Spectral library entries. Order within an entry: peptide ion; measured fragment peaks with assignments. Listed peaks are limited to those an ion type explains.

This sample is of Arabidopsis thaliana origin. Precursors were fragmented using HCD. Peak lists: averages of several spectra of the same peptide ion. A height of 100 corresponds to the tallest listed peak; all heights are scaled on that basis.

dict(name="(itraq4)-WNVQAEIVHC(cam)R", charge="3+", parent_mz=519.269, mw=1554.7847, peak_mz=[101.070,102.054,110.070,145.107,158.091,159.090,175.117,201.085,236.606,237.133,298.094,318.120,331.186,335.147,455.178,472.204,516.301,544.295,571.272,672.353,684.354,743.386,813.395,884.433], h=[15,23,100,30,16,13,74,12,47,30,23,25,30,53,25,77,34,71,65,41,31,13,9,9], annotation=["Imm-Q","Imm-E","Imm-H","tag ion","y1-NH3","Imm-W","y1","int AE","y3 2+","int VH","int HC(cam)","y2-NH3","b1","y2","y3-NH3","y3","a3","b3","y4","b4","y5","b5","y6","y7"])
Confidence: 0.99

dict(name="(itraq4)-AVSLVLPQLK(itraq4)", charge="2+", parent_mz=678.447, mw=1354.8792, peak_mz=[145.108,173.128,185.164,188.151,198.123,201.123,213.159,216.146,226.118,282.180,287.219,291.214,300.191,301.198,315.214,339.202,374.251,384.236,402.246,404.298,487.335,497.319,514.346,515.330,532.357,586.403,611.396,614.397,629.409,742.492], h=[58,5,3,35,4,10,3,80,35,8,15,82,10,4,38,12,9,88,59,81,17,72,7,59,6,4,3,24,100,14], annotation=["tag ion","int SL-CO","int LV-CO","a1","int PQ-CO","int SL","int LV","b1","int PQ","int VSL-H2O","a2","y1","int VSL","int VSL isotope","b2","int LPQ","a3","b3-H2O","b3","y2","a4","b4-H2O","y3-H2O","b4","y3","a5","y4-H2O","b5","y4","y5"])
Confidence: 0.99

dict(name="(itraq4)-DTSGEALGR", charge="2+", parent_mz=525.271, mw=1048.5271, peak_mz=[145.108,158.092,175.119,187.072,201.088,215.114,232.141,258.109,260.136,274.102,328.197,333.190,345.141,345.224,361.186,399.232,416.262,448.217,505.238,516.265,602.327,606.290,634.281,689.359,705.319,790.405], h=[17,56,89,14,16,39,22,23,99,11,20,13,20,11,12,12,85,12,20,10,31,14,84,36,47,100], annotation=["tag ion","y1-NH3","y1","int GE","int EA","y2-NH3","y2","int GEA","b1","int SGE","y3-NH3","a2","int SGEA","y3","b2","y4-NH3","y4","b3","b4","precursor-H2O 2+","y6","a5","b5","y7","b6","y8"])
Confidence: 0.99

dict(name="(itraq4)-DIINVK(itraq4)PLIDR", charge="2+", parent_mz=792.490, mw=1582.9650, peak_mz=[145.105,158.089,175.115,183.145,211.140,260.132,273.115,290.140,345.220,373.214,439.246,458.302,486.300,549.830,572.342,596.328,599.384,600.336,613.354,699.404,885.546,984.614,985.630,1098.653,1211.745], h=[13,8,65,6,10,100,4,4,19,48,3,7,20,3,3,3,4,24,32,5,10,8,3,16,5], annotation=["tag ion","y1-NH3","y1","int PL-CO","int PL","b1","y2-NH3","y2","a2","b2","int PLID","a3","b3","y8 2+","a4","y5-NH3","int INVK(itraq4)","b4","y5","b5","y6","y7","y7 isotope","y8","y9"])
Confidence: 0.99

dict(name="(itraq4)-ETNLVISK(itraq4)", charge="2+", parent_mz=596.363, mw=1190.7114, peak_mz=[145.109,200.139,216.098,228.134,246.157,274.152,291.215,327.201,329.181,360.235,375.200,378.246,461.247,471.232,472.214,473.318,489.242,491.330,574.331,584.316,590.399,602.326,701.395,703.483,918.573], h=[78,5,15,4,34,34,64,3,12,8,10,100,7,7,4,4,47,41,19,4,20,38,9,6,4], annotation=["tag ion","int NL-CO","int TN","int NL","a1","b1","y1","int NLV","int TNL","y2-H2O","b2","y2","a3","b3-H2O","b3-NH3","y3-H2O","b3","y3","a4","b4-H2O","y4","b4","b5","y5","y7"])
Confidence: 0.99